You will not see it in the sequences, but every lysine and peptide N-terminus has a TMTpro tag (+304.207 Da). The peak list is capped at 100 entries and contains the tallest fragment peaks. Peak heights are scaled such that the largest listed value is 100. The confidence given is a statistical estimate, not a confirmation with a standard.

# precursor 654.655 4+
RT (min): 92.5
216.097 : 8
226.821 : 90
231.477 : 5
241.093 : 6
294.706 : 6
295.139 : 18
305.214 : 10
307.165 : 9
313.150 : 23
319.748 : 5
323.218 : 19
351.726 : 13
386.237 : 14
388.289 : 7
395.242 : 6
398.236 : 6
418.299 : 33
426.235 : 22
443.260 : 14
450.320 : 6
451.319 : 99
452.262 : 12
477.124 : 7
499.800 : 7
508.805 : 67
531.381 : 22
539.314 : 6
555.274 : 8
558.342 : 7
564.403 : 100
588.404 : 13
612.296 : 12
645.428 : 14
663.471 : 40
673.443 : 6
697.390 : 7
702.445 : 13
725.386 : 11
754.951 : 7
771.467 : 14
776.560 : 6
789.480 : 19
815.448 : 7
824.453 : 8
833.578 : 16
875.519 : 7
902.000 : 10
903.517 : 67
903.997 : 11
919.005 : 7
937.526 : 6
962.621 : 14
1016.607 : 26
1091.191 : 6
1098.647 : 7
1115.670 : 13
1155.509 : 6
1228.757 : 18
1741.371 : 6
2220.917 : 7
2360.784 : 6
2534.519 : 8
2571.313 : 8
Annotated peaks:
451.319	y1 +K
564.403	y2 +L
663.471	y3 +V
776.560	y4 +L
833.578	y5 +G
962.621	y6 +E
418.299	b1 +I
531.381	b2 +L
588.404	b3 +G
645.428	b4 +G
702.445	b5 +G
789.480	b6 +S
903.517	b7 +N
1016.607	b8 +L
1115.670	b9 +V
1228.757	b10 +L
771.467	b6-H2O
1098.647	b9-NH3
216.097	internal SQ
295.139	internal PSQ-H2O
313.150	internal PSQ
426.235	internal LPSQ
555.274	internal PSQIE
612.296	internal PSQIEG
305.214	intact tag
Match: ILGGGSNLVLPSQIEGLVLK, 99%
Mods: only the fixed ones
Molecular formula: C107[13C]14H209N25[15N]4O33
Backbone bonds with an ion: 16 of 19
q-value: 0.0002
Residues the ladder does not order: P11-I14

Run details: Sample organism: Bdellovibrio bacteriovorus HD100. Conditions of this sample: strain: HD100 and K-12 MG1655; material: cell pellet; genotype: wild type; medium: Ca/HEPES buffer. Protease: trypsin. Instrument for these spectra: Orbitrap Fusion Lumos.